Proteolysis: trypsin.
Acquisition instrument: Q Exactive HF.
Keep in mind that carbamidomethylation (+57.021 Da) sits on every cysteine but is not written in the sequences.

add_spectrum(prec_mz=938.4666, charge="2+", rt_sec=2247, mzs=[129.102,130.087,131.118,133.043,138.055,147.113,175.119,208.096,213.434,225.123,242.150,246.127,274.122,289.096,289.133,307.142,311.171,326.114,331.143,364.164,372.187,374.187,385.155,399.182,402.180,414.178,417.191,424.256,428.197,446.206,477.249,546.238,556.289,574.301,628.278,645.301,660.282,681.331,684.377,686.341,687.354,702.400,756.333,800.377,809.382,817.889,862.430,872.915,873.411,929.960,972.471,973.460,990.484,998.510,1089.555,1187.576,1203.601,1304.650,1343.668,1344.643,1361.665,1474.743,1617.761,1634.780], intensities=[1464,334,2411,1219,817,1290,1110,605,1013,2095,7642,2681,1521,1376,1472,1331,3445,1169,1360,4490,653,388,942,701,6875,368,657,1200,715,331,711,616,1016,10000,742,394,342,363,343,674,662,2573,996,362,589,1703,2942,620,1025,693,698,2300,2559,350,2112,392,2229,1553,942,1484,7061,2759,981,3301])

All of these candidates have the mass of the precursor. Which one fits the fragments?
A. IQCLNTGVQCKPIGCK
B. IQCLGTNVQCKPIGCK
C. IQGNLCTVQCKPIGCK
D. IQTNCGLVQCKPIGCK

IQCLGTNVQCKPIGCK, listed as B. Ion matches (b and y): 16 for A, 18 for B, 13 for C and 12 for D.

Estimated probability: 99%
Peak identities: y_1-H2O at 129.102 | y_1-NH3 at 130.087 | immonium C(cam) at 133.043 | y_1 at 147.113 | b_2-NH3 at 225.123 | b_2 at 242.150 | int CL-CO at 246.127 | int CL at 274.122 | int QC at 289.096 | y_2-H2O at 289.133 | y_2 at 307.142 | int CLG at 331.143 | y_3 at 364.164 | int GTNV at 372.187 | a_3 at 374.187 | b_3-NH3 at 385.155 | b_3 at 402.180 | int QCK at 417.191 | int PIGC at 428.197 | y_4 at 477.249 | y_5 at 574.301 | y_12 2+ at 681.331 | y_6 at 702.400 | y_14-NH3 2+ at 809.382 | y_14 2+ at 817.889 | y_7 at 862.430 | y_15-H2O 2+ at 872.915 | y_15-NH3 2+ at 873.411 | precursor-NH3 2+ at 929.960 | y_8-NH3 at 973.460 | y_8 at 990.484 | y_9 at 1089.555 | y_10 at 1203.601 | y_11 at 1304.650 | y_12-H2O at 1343.668 | y_12-NH3 at 1344.643 | y_12 at 1361.665 | y_13 at 1474.743 | y_14-NH3 at 1617.761 | y_14 at 1634.780